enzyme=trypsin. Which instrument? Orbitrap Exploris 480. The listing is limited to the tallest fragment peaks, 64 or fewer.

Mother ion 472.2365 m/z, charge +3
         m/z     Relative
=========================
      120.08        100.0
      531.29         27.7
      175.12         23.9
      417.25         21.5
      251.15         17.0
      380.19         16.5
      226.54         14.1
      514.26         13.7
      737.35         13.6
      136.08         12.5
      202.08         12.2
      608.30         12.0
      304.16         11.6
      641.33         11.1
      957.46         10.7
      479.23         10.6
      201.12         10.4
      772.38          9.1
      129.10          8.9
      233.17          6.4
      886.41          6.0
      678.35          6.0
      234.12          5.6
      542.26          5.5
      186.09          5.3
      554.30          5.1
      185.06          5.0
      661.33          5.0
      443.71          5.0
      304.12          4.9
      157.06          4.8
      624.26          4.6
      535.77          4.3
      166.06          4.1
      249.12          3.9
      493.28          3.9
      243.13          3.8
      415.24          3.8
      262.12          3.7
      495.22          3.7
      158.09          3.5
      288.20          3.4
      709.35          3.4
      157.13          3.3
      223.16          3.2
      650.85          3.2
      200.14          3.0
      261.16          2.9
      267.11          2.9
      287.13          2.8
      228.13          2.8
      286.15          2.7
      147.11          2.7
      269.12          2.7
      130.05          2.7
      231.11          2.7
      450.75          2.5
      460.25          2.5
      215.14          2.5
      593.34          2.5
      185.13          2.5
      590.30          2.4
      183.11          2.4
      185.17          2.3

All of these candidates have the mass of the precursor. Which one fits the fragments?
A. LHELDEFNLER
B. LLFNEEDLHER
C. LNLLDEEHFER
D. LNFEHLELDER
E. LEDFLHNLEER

LHELDEFNLER (A). Matched b and y ions: 10 for A, 3 for B, 3 for C, 3 for D and 3 for E.

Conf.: almost certain
Marked peaks:
120.08	Imm-F
158.09	y1-NH3
175.12	y1
200.14	internal NL-CO
215.14	internal EL-CO
223.16	a2
228.13	internal NL
234.12	internal FN-CO
243.13	internal EL
251.15	b2
262.12	internal FN
267.11	internal HE
286.15	y2-H2O
287.13	y2-NH3
304.16	y2
380.19	b3
417.25	y3
493.28	b4
495.22	internal HELD
514.26	y4-NH3
531.29	y4
590.30	b5-H2O
608.30	b5
661.33	y5-NH3
678.35	y5
709.35	a6
737.35	b6